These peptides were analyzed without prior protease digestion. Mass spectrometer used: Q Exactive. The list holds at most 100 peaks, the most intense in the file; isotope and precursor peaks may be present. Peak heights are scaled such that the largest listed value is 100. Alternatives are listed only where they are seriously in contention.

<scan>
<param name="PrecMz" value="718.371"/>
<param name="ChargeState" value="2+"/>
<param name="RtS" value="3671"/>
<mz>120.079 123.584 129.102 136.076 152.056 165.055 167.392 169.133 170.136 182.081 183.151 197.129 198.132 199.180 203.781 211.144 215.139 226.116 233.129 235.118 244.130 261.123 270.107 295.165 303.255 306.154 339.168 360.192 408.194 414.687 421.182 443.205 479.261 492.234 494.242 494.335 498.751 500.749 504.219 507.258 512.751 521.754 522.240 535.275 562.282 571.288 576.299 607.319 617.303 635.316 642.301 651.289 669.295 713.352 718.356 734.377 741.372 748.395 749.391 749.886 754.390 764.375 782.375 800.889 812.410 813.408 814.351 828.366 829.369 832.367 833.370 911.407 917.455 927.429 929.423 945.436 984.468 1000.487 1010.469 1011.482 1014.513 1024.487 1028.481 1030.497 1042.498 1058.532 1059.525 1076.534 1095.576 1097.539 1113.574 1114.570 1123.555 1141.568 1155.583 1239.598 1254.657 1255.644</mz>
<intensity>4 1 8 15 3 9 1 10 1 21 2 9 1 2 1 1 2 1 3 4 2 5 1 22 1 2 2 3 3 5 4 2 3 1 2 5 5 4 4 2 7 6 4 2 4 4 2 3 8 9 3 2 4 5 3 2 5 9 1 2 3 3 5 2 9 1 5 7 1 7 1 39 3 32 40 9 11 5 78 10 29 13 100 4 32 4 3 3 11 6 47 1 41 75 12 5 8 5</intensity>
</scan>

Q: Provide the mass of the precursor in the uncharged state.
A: Using (m/z − 1.00728) × 2, the mass is 1434.727 Da.

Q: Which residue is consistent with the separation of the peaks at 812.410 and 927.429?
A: The two peaks differ by 115.019; this matches aspartate (D), residue mass 115.027.

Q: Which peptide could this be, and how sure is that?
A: VPYFPHADTIIY
Conf.: 99%

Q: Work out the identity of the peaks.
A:
* 182.081 = y1
* 295.165 = y2
* 1076.534 = y9
* 1239.598 = y10
* 197.129 = b2
* 360.192 = b3
* 507.258 = b4
* 741.372 = b6
* 812.410 = b7
* 927.429 = b8
* 1028.481 = b9
* 1141.568 = b10
* 571.288 = b10(2+)
* 1254.657 = b11
* 1058.532 = y9-18
* 1010.469 = b9-18
* 1123.555 = b10-18
* 562.282 = b10-18(2+)
* 169.133 = a2
* 479.261 = a4
* 1000.487 = a9
* 1113.574 = a10
* 215.139 = internal TI
* 233.129 = internal PY-28
* 235.118 = internal PH
* 261.123 = internal PY
* 306.154 = internal PHA
* 408.194 = internal PYF
* 421.182 = internal PHAD
* 635.316 = internal PHADTI
* 642.301 = internal PYFPH
* 120.079 = immonium F
* 136.076 = immonium Y
* 170.136 = a2+i
* 198.132 = b2+i
* 813.408 = b7+i
* 1011.482 = b9-18+i
* 1114.570 = a10+i